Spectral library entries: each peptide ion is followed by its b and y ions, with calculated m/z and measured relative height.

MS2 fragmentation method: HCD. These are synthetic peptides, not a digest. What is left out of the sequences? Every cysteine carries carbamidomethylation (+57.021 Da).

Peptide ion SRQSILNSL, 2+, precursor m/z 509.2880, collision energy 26
• 685.399[100] b(6)
• 799.442[86] b(7)
• 572.315[72] b(5)
• 219.134[53] y(2)
• 886.474[34] b(8)
• 443.741[32] b(8)^2
• 132.102[23] y(1)
• 333.177[13] y(3)
• 400.225[8] b(7)^2
• 459.231[8] b(4)
• 446.261[6] y(4)
• 343.203[5] b(6)^2
• 244.140[4] b(2)
• 372.199[3] b(3)
• 286.661[2] b(5)^2
• 559.345[2] y(5)

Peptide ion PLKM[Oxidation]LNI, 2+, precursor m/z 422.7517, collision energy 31
• 132.102[100] y(1)
• 634.359[97] y(5)
• 599.359[73] b(5)
• 211.144[66] b(2)
• 339.239[57] b(3)
• 486.274[53] b(4)
• 747.443[53] y(6)
• 246.145[50] y(2)
• 357.204[40] b(6)^2
• 713.401[40] b(6)
• 300.183[20] b(5)^2
• 506.264[12] y(4)

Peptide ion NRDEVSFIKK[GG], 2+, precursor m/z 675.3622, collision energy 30
• 961.474[100] b(8)
• 1089.569[80] b(9)
• 389.251[79] y(2)
• 261.156[78] y(1)
• 848.390[53] b(7)
• 618.341[45] y(9)^2
• 502.335[13] y(3)
• 701.321[13] b(6)
• 614.289[12] b(5)
• 515.221[8] b(4)
• 1079.573[7] y(8)
• 386.178[6] b(3)
• 835.504[6] y(6)
• 736.435[5] y(5)
• 271.151[4] b(2)
• 964.546[4] y(7)
• 649.403[3] y(4)

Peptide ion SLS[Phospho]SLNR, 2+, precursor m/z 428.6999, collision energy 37
• 402.246[100] y(3)
• 489.278[79] y(4)
• 175.119[75] y(1)
• 289.162[64] y(2)
• 201.123[22] b(2)

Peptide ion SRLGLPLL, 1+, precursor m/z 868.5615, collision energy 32
• 342.239[100] y(3)
• 527.330[40] b(5)
• 244.140[22] b(2)
• 737.467[18] b(7)
• 245.186[11] y(2)
• 414.246[9] b(4)
• 357.224[5] b(3)
• 455.323[5] y(4)

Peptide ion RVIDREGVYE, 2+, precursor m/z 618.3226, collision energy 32
• 752.357[100] y(6)
• 484.288[94] b(4)
• 311.124[68] y(2)
• 544.796[52] b(9)^2
• 980.468[38] y(8)
• 1079.537[37] y(9)
• 463.264[23] b(8)^2
• 385.219[22] b(6)^2
• 148.060[18] y(1)
• 320.698[18] b(5)^2
• 413.730[16] b(7)^2
• 867.384[15] y(7)
• 369.261[10] b(3)
• 256.177[4] b(2)
• 640.389[2] b(5)

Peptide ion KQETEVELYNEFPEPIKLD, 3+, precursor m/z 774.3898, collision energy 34
• 585.361[100] y(5)
• 811.456[72] y(7)
• 375.224[67] y(3)
• 957.489[50] b(8)
• 844.405[48] b(7)
• 406.232[31] y(7)^2
• 715.362[27] b(6)
• 682.322[26] b(11)^2
• 1120.552[21] b(9)
• 616.294[18] b(5)
• 247.129[17] y(2)
• 682.840[14] y(11)^2
• 293.184[9] y(5)^2
• 1363.638[9] b(11)
• 386.203[7] b(3)
• 479.766[7] y(8)^2
• 714.403[7] y(6)
• 1201.610[7] y(10)
• 134.045[6] y(1)
• 479.248[6] b(8)^2
• 1234.595[6] b(10)
• 422.706[5] b(7)^2
• 487.251[5] b(4)
• 488.308[5] y(4)
• 1087.567[4] y(9)
• 257.161[3] b(2)
• 560.780[3] b(9)^2
• 617.801[3] b(10)^2
• 1510.706[3] b(12)

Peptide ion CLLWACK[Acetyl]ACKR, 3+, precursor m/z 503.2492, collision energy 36
• 935.455[100] y(7)
• 704.387[62] y(5)
• 432.713[61] y(6)^2
• 468.231[58] y(7)^2
• 864.418[58] y(6)
• 274.122[49] b(2)
• 561.271[48] y(8)^2
• 175.119[34] y(1)
• 387.206[30] b(3)
• 303.214[25] y(2)
• 352.697[17] y(5)^2
• 617.813[8] y(9)^2
• 1121.534[8] y(8)

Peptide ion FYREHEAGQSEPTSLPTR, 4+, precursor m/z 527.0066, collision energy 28
• 373.219[100] y(3)
• 667.792[86] b(11)^2
• 386.222[60] y(7)^2
• 573.336[59] y(5)
• 771.436[49] y(7)
• 559.754[47] b(9)^2
• 603.270[47] b(10)^2
• 674.383[28] y(6)
• 187.113[18] y(3)^2
• 486.303[17] y(4)
• 431.696[14] b(6)^2
• 733.342[14] b(5)
• 467.214[13] b(7)^2
• 495.725[13] b(8)^2
• 175.119[9] y(1)
• 862.384[9] b(6)
• 367.174[6] b(5)^2
• 933.421[6] b(7)
• 990.443[6] b(8)
• 810.358[5] b(14)^2
• 1334.576[5] b(11)
• 276.167[4] y(2)
• 1118.501[4] b(9)
• 596.283[2] b(4)
• 766.842[2] b(13)^2
• 243.655[1] y(4)^2
• 716.318[1] b(12)^2

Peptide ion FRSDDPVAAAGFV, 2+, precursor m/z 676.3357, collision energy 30
• 1087.517[100] b(11)
• 480.233[67] b(9)^2
• 444.714[55] b(8)^2
• 621.263[50] b(5)
• 888.421[42] b(8)
• 265.155[41] y(2)
• 959.458[41] b(9)
• 1030.495[36] b(10)
• 817.384[30] b(7)
• 515.751[24] b(10)^2
• 544.262[15] b(11)^2
• 409.196[12] b(7)^2
• 322.176[11] y(3)
• 393.213[7] y(4)
• 718.315[7] b(6)
• 1234.585[7] b(12)
• 118.086[6] y(1)
• 359.661[6] b(6)^2
• 506.236[6] b(4)
• 464.250[3] y(5)
• 304.177[2] b(2)